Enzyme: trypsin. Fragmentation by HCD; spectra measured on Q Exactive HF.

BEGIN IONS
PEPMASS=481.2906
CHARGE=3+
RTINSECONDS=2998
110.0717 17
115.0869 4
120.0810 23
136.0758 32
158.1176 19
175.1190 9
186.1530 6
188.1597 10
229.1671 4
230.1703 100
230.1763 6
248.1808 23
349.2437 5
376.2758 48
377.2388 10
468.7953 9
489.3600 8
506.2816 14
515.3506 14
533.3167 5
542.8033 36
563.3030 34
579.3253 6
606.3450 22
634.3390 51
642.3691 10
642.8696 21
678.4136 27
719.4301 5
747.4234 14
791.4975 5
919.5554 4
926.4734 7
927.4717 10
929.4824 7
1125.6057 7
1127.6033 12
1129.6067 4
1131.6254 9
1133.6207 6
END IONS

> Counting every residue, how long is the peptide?
Residue count: 8.

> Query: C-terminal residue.
K, that is, lysine.

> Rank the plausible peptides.
[+229.1629]-FEGAIYRK[+229.1629] (99%)

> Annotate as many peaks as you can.
376.2758 -> y1 | 468.7953 -> y6++ | 533.3167 -> y7++ | 377.2388 -> b1 | 506.2816 -> b2 | 563.3030 -> b3 | 634.3390 -> b4 | 747.4234 -> b5 | 515.3506 -> y2-NH3 | 678.4136 -> y3-NH3 | 791.4975 -> y4-NH3 | 919.5554 -> y6-NH3 | 349.2437 -> a1 | 606.3450 -> a4 | 719.4301 -> a5 | 120.0810 -> imm F | 136.0758 -> imm Y | 230.1703 -> intact tag

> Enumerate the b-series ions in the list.
b1, b2, b3, b4 and b5.

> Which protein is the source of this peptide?
Trifunctional purine biosynthetic protein adenosine-3 (GART, P22102), residues 412 to 419.

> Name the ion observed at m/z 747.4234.
m/z 747.4234 is labelled b5, which refers to the first 5 residues (FEGAI), charge 1+.

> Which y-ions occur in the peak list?
y1, y6 and y7.